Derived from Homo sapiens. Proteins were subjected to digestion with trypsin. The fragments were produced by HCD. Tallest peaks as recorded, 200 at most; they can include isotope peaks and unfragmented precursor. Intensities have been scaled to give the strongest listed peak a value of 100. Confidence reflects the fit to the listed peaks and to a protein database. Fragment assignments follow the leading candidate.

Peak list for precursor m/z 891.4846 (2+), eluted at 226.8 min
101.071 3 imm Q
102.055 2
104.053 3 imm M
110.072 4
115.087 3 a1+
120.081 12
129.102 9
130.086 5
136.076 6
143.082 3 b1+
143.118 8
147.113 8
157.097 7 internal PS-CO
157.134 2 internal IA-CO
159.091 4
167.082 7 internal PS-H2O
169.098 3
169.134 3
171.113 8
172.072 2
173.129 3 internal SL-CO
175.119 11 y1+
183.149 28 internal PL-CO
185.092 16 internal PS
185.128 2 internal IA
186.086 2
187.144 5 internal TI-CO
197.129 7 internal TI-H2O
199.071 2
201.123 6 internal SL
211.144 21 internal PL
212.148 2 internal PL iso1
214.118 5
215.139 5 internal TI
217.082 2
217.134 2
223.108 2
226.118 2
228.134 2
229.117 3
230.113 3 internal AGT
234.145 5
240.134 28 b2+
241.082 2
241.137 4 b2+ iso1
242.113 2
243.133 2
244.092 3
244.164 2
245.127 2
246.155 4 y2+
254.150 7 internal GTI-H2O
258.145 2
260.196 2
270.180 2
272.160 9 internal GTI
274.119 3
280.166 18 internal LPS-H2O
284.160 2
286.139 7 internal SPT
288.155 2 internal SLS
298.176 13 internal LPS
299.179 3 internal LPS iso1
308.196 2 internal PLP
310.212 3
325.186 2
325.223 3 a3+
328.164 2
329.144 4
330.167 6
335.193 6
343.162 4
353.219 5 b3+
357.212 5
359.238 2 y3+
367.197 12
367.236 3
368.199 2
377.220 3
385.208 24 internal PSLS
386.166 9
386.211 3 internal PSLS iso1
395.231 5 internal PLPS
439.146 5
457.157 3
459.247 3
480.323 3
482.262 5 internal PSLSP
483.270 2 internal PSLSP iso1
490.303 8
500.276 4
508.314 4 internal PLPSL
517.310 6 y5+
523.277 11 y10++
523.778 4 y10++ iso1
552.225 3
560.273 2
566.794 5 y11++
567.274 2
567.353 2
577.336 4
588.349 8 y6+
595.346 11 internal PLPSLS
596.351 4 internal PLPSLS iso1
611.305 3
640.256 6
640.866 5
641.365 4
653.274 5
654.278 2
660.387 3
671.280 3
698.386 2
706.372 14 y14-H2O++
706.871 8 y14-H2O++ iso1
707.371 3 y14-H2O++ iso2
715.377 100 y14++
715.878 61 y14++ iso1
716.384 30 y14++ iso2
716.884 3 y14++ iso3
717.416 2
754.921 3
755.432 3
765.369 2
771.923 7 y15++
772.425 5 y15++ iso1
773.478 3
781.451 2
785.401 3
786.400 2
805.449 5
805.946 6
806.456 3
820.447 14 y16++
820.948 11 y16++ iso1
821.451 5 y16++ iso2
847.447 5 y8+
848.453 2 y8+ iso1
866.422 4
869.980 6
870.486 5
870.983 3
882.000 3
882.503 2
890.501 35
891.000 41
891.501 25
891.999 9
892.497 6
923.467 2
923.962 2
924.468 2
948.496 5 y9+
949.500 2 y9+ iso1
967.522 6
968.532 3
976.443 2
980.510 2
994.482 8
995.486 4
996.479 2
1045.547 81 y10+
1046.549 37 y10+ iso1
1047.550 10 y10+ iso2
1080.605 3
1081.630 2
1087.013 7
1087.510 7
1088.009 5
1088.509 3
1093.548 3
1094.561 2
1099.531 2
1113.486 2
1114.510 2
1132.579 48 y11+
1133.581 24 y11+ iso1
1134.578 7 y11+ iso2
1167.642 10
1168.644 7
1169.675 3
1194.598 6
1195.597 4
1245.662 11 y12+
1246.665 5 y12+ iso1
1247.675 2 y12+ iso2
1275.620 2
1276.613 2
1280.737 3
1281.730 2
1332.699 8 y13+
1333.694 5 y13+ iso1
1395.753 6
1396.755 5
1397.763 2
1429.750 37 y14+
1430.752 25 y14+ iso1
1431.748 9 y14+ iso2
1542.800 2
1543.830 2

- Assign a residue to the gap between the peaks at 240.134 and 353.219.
  A residue mass of 113.084, that of leucine or isoleucine (L/I), matches the observed gap of 113.085.

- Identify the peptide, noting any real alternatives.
    (+43.01)-VPLPSLSPTMQAGTIAR | high

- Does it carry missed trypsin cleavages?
  Missed cleavages: none.

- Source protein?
  Dihydrolipoyllysine-residue acetyltransferase component of pyruvate dehydrogenase complex, mitochondrial (DLAT, P10515), residues 94 to 110.

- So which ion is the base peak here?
  It is y14++ at m/z 715.377: the last 14 residues (PSLSPTMQAGTIAR), charge 2+.

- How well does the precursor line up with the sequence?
  m/z (calc) = 891.4826; error = +2.3 ppm.